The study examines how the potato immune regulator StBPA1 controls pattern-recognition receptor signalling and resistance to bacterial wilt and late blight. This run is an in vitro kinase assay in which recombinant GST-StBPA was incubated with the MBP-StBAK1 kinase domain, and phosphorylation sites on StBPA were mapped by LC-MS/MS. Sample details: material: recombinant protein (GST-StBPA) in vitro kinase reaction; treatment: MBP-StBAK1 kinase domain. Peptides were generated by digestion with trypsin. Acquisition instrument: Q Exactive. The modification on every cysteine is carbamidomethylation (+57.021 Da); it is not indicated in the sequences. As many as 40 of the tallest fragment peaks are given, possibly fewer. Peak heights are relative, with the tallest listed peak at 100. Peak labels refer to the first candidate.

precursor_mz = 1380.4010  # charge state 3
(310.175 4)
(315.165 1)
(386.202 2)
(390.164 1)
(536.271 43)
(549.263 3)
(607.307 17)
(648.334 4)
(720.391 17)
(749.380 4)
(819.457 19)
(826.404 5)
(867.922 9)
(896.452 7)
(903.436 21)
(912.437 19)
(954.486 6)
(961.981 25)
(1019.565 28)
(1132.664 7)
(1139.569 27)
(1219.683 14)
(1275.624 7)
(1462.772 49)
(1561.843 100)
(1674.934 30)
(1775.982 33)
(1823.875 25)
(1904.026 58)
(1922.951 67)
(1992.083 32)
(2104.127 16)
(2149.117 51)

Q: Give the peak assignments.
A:
y2	310.175
b3	315.165
b4	386.202
internal-PEY	390.164
y4	536.271
b5	549.263
y5	607.307
b6	648.334
y6	720.391
b7	749.380
y7	819.457
b15 2+	826.404
b16-H2O 2+	867.922
b8	896.452
b17-H2O 2+	903.436
b17 2+	912.437
b18 2+	961.981
y9	1019.565
y10	1132.664
b10	1139.569
y11	1219.683
y13	1462.772
y14	1561.843
y15	1674.934
y16	1775.982
b17	1823.875
y18	1904.026
b18	1922.951
y20	2104.127
b20	2149.117

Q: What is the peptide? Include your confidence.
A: SQVAYVTFKDPQSAETAVLLSGATIVDQSISIVLAPEYK
Conf.: 99%

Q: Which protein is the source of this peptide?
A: RRM domain-containing protein (KY290_030264, A0ABQ7UN42), residues 42 to 80; it is shared, with other genes numbering 1.

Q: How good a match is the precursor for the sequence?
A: Theoretical m/z 1380.3981; mass error +2.1 ppm.

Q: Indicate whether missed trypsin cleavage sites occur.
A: Missed cleavages: 1; C-terminal to K9.

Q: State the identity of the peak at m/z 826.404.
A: The ion at m/z 826.404 is b15 2+, corresponding to the first 15 residues (SQVAYVTFKDPQSAE), charge 2+.